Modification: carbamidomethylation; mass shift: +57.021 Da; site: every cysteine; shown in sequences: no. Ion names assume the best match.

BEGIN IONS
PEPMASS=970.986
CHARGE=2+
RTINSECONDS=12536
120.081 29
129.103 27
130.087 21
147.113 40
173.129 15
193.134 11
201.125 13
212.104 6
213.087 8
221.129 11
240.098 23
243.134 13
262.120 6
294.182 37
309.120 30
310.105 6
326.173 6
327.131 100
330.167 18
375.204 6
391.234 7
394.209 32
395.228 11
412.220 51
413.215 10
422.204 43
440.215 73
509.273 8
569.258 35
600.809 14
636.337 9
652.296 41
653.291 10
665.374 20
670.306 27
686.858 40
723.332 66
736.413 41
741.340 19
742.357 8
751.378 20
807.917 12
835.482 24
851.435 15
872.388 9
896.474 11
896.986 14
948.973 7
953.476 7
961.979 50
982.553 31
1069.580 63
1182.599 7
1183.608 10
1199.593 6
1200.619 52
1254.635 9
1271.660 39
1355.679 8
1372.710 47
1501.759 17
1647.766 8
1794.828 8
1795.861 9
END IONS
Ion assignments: 120.081 is imm. F; 129.103 is y(1)-H2O; 130.087 is y(1)-NH3; 147.113 is y(1); 173.129 is int SL-CO; 201.125 is int SL; 212.104 is a(2); 240.098 is b(2); 243.134 is int LE; 294.182 is y(2); 309.120 is b(3)-H2O; 310.105 is b(3)-NH3; 327.131 is b(3); 330.167 is int SLE; 395.228 is y(3); 412.220 is a(4); 422.204 is b(4)-H2O; 440.215 is b(4); 509.273 is y(4); 569.258 is b(5); 600.809 is y(10)++; 636.337 is y(11)++; 652.296 is b(6)-H2O; 665.374 is y(5); 670.306 is b(6); 686.858 is y(12)++; 723.332 is b(7)-H2O; 736.413 is y(6); 741.340 is b(7); 751.378 is y(13)++; 807.917 is y(14)++; 835.482 is y(7); 851.435 is y(15)++; 872.388 is b(8); 961.979 is precursor-H2O++; 982.553 is y(8); 1069.580 is y(9); 1200.619 is y(10); 1254.635 is y(11)-NH3; 1271.660 is y(11); 1355.679 is y(12)-NH3; 1372.710 is y(12); 1501.759 is y(13)
Leading candidate: [-17.0265]-QQSLETAMSFVARNTFK
How sure: 99%
Modifications: cyclisation to pyroglutamate on the N-terminus
Elemental formula: C85H133N23O27S
Monoisotopic mass: 1939.9462 Da
Cleavages seen: 15 of 16
Protein's organism: Homo sapiens
Observed mass: 1939.957 Da

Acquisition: Sample: Homo sapiens. The sample: material: colorectal tissue, microdissected cells (FFPE); clinical group: normal mucosa. Proteins were digested with trypsin. Fragmentation by HCD.